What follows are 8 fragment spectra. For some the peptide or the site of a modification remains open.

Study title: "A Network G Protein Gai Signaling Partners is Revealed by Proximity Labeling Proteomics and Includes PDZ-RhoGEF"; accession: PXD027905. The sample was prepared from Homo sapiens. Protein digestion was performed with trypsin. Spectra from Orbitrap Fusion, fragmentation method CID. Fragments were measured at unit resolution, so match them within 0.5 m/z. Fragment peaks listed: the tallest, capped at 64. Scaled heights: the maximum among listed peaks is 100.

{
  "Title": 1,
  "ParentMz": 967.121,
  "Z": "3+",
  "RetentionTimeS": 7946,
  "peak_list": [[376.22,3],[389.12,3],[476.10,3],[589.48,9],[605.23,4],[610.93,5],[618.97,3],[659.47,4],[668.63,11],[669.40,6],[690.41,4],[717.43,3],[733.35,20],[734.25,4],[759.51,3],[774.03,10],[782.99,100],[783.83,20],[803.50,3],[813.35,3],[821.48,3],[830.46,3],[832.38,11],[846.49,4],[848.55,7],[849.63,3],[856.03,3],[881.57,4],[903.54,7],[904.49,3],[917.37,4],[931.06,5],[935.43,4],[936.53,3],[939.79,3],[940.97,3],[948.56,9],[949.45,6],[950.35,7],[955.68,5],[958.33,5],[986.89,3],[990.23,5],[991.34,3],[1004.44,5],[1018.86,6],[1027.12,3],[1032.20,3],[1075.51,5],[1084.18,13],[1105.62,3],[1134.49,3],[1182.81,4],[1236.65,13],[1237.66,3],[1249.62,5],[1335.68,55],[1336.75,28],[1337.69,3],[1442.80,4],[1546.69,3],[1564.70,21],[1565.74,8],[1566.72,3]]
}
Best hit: [TMT6plex]-FLVTSATN[Deamidated]GDVPC[Carbamidomethyl]SDTTGIQEDADR
How sure: good, 90%
Competing matches: none
Backbone bonds with an ion: 12 of 24
Matched peaks:
y14 2+ 782.99
b11 1335.68
b11 M+1 1336.75
y14 1564.70
y6 733.35
b19 2+ 1084.18
b10 1236.65
b11 2+ 668.63
y15 2+ 832.38
y14-H2O 2+ 774.03
b3 589.48
b16 2+ 948.56
y14 M+1 1565.74
b6 848.55
y8 903.54
y9 1004.44
y11 2+ 610.93
y7 846.49
y5 605.23
b4 690.41
b6 M+1 849.63
y4 476.10
b6-H2O 830.46
b5-H2O 759.51
b10 M+1 1237.66
y8 M+1 904.49

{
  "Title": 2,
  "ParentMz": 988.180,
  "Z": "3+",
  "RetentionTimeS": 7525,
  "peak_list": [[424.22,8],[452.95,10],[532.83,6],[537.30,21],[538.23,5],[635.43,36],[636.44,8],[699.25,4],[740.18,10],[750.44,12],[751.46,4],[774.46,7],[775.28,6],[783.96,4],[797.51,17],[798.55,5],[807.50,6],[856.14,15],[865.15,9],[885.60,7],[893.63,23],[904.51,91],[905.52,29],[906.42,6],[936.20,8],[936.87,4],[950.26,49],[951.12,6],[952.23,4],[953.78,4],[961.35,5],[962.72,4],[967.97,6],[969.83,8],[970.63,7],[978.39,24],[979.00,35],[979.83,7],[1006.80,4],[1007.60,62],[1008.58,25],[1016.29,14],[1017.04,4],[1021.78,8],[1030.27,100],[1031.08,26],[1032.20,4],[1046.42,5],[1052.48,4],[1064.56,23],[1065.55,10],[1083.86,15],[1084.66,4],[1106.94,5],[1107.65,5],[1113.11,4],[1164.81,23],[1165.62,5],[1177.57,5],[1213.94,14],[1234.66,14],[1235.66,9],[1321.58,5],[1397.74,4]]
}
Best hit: [TMT6plex]-GHIPYPLPPNYSYGLC[Carbamidomethyl]PGN[Deamidated]GTTK[TMT6plex]
How sure: good, 95%
Competing matches: none
Backbone bonds with an ion: 13 of 22
Matched peaks:
b16 2+ 1030.27
y7 904.51
b7 1007.60
b15 2+ 950.26
y4 635.43
y7 M+1 905.52
b7 M+1 1008.58
y16 2+ 978.39
b19 2+ 1164.81
b14 2+ 893.63
y8 1064.56
b3 537.30
b5 797.51
b13-H2O 2+ 856.14
y18 2+ 1083.86
y20 2+ 1213.94
y10 1234.66
y5 750.44
b11 2+ 740.18
y8 M+1 1065.55
y7 2+ 452.95
b13 2+ 865.15
y10 M+1 1235.66
y4 M+1 636.44
b2 424.22
b12-H2O 2+ 774.46
y8 2+ 532.83
y6 807.50
b3 M+1 538.23
y9 1177.57
b5 M+1 798.55
y11 1397.74
y5 M+1 751.46

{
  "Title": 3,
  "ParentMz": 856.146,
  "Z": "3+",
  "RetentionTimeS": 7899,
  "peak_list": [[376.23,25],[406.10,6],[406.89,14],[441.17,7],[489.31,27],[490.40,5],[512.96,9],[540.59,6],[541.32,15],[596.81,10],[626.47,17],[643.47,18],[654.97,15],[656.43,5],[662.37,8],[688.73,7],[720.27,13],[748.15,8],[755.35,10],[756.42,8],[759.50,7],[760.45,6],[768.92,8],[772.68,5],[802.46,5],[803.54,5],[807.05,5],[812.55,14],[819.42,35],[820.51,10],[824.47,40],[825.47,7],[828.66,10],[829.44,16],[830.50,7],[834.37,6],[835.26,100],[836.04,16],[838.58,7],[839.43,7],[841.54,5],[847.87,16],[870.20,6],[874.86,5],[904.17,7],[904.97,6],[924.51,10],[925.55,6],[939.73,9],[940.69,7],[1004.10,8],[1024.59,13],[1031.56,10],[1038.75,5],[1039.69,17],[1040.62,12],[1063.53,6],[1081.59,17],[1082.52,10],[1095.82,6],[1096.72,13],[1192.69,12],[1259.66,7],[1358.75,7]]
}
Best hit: [TMT6plex]-IVITGDADIDHDQ[Deamidated]ALAQAIK[TMT6plex]
How sure: tentative, 60%
Competing matches: none
Matched peaks:
y2 489.31
y1 376.23
b18 2+ 1039.69
b14 2+ 847.87
b13 2+ 812.55
y11 2+ 720.27
b6 828.66
b12 2+ 748.15
b17 2+ 1004.10
y5 759.50
y14 2+ 870.20
y13 2+ 834.37
y2 M+1 490.40
b13-H2O 2+ 803.54
b4 656.43

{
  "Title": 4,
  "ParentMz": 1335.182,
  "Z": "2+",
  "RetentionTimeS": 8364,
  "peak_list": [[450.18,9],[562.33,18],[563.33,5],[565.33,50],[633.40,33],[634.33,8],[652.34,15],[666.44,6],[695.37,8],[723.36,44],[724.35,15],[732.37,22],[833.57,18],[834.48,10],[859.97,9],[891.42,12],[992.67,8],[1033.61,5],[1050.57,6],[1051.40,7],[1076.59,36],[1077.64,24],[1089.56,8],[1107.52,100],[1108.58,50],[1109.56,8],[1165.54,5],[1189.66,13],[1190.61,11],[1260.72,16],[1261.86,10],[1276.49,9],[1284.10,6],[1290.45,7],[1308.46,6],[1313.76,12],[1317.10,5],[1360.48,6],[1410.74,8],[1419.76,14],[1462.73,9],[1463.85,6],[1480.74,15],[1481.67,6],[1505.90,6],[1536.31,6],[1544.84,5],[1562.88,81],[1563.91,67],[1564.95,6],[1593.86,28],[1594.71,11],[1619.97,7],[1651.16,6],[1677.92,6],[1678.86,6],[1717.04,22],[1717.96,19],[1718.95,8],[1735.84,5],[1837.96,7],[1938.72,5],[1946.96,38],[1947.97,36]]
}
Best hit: [TMT6plex]-YD[Carbamidomethyl]SAPATDGSGTALGWTVAWK[TMT6plex]
How sure: fair, 70%
Competing matches: none
Matched peaks:
b8 1107.52
y13 1562.88
y13 M+1 1563.91
b2 565.33
b8 M+1 1108.58
b4 723.36
y17 1946.96
y7 1076.59
y17 M+1 1947.97
y3 633.40
b14 1593.86
y7 M+1 1077.64
y4 732.37
y2 562.33
y5 833.57
y9 1260.72
b13 1480.74
b4 M+1 724.35
b3 652.34
y8 1189.66
b6 891.42
y8 M+1 1190.61
b14 M+1 1594.71
y9 M+1 1261.86
y5 M+1 834.48
b13-H2O 1462.73
b7 992.67
a4 695.37
b8-H2O 1089.56
b11-H2O 1290.45
y14 1677.92
b11 1308.46
b13 M+1 1481.67
y12 1505.90
b13-H2O M+1 1463.85
y14 M+1 1678.86
y2 M+1 563.33
y13-H2O 1544.84

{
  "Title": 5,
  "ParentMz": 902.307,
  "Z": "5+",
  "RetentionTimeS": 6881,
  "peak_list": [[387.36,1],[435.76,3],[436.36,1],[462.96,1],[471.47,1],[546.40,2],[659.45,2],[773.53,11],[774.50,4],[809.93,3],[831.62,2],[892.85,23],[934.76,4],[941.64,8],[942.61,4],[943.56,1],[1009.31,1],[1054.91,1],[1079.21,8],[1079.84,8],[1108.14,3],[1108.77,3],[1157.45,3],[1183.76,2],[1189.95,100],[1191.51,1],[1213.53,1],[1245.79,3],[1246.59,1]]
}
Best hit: [TMT6plex]-TQSLNPAPFSPLTAQQMK[TMT6plex]PEK[TMT6plex]PSTLQRPQETVIR selected as M+1
How sure: fair, 70%
Competing matches: [TMT6plex]-TQSLN[Deamidated]PAPFSPLTAQQMK[TMT6plex]PEK[TMT6plex]PSTLQRPQETVIR [speculative, 10%]
Matched peaks for the first candidate:
b5 773.53
b7 941.64
y24 3+ 1079.21
b5 M+1 774.50
b7 M+1 942.61
y26 3+ 1157.45
y9-H2O 1108.77
y29 3+ 1245.79
y25 3+ 1108.14
b4 659.45
b3 546.40
y3 387.36

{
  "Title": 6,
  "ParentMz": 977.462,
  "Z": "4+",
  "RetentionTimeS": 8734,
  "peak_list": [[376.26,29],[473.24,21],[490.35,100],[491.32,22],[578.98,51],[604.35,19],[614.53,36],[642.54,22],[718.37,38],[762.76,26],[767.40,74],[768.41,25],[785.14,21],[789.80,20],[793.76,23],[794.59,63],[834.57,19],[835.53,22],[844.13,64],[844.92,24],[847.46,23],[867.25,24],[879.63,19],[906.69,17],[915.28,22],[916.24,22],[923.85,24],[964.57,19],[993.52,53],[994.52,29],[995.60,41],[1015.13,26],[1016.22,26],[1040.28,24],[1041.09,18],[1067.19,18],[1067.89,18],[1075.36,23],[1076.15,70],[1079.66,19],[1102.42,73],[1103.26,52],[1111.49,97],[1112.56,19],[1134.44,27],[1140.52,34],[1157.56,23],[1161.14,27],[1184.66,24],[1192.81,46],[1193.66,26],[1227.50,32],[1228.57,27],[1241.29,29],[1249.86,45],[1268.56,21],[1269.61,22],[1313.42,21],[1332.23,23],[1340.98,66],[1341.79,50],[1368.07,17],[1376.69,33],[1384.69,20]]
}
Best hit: [TMT6plex]-TIC[Carbamidomethyl]YPEYAGSNTYEEAAAYIQC[Carbamidomethyl]QFEDLNK[TMT6plex]
How sure: firm, 99%
Competing matches: none
Backbone bonds with an ion: 18 of 28
Matched peaks:
y2 490.35
b18 2+ 1111.49
b4 767.40
y21 2+ 1340.98
y11 2+ 844.13
b6 993.52
b19 2+ 1192.81
b15-H2O 2+ 995.60
y4 718.37
b8 1227.50
y1 376.26
y6 994.52
b8 M+1 1228.57
y17 2+ 1161.14
y15 2+ 1015.13
b4 M+1 768.41
b16 2+ 1040.28
b17 2+ 1075.36
y5 847.46
y2 M+1 491.32
b21 2+ 1313.42
y2-NH3 473.24
y19 2+ 1268.56
y12 2+ 879.63
b3 604.35
y16 2+ 1079.66

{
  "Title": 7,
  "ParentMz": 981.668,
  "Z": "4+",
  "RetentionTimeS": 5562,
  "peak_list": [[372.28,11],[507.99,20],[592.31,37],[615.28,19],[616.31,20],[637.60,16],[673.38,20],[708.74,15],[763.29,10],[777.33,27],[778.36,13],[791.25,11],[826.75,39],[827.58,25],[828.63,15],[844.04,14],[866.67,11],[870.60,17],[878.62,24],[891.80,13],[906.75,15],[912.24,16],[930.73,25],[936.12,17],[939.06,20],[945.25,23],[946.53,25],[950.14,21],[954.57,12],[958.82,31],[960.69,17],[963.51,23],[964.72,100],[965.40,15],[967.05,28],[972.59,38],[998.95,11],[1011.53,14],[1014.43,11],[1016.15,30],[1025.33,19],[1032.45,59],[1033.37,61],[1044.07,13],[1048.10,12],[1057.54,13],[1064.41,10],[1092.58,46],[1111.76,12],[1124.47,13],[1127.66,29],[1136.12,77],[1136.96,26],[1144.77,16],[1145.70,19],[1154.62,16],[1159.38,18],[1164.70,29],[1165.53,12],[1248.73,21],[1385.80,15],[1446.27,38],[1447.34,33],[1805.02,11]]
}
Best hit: [TMT6plex]-LASGQGC[Carbamidomethyl]EPC[Carbamidomethyl]AC[Carbamidomethyl]DPHNSLSPQC[Carbamidomethyl]NQFTGQC[Carbamidomethyl]PC[Carbamidomethyl]R selected as M+1
How sure: good, 90%
Competing matches: none
Backbone bonds with an ion: 9 of 31
Matched peaks:
y24 3+ 964.72
b19 2+ 1136.12
b8 1032.45
b18 2+ 1092.58
y13 2+ 826.75
y24 2+ 1446.27
y4 592.31
y6 777.33
b21 2+ 1248.73
y8 1025.33
y14 2+ 870.60
y19 2+ 1144.77
b23 2+ 1385.80
y6 M+1 778.36
b8-H2O 1014.43

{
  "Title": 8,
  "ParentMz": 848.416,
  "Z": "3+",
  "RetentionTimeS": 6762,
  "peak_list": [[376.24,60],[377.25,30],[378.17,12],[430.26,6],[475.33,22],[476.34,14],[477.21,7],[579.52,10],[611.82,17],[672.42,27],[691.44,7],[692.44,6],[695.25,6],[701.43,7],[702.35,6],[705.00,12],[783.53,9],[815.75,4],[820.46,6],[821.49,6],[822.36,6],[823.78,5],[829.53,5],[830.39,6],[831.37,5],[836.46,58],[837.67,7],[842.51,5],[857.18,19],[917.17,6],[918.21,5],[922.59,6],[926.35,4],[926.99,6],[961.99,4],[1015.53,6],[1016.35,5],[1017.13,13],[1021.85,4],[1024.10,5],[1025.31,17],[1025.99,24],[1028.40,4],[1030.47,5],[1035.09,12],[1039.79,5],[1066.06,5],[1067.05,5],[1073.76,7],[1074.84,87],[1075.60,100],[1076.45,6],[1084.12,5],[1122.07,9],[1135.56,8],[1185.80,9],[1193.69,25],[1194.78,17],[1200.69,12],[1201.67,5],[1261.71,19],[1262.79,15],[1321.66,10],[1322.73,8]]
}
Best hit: [TMT6plex]-AEASIQAGAGDGEWEESEVK[TMT6plex] + a sodium ion in place of a proton (+21.982 Da) (site open)
How sure: good, 90%
Competing matches: none
Matched peaks:
b19-H2O 2+ 1075.60
y1 376.24
y9 2+ 672.42
b18-H2O 2+ 1025.99
y2 475.33
b18 2+ 1035.09
b11 1200.69
y7 2+ 579.52
y19 2+ 1122.07
y4 691.44
b5 701.43
b16 2+ 926.99
b2 430.26
y13 2+ 822.36
b6 829.53
b11 M+1 1201.67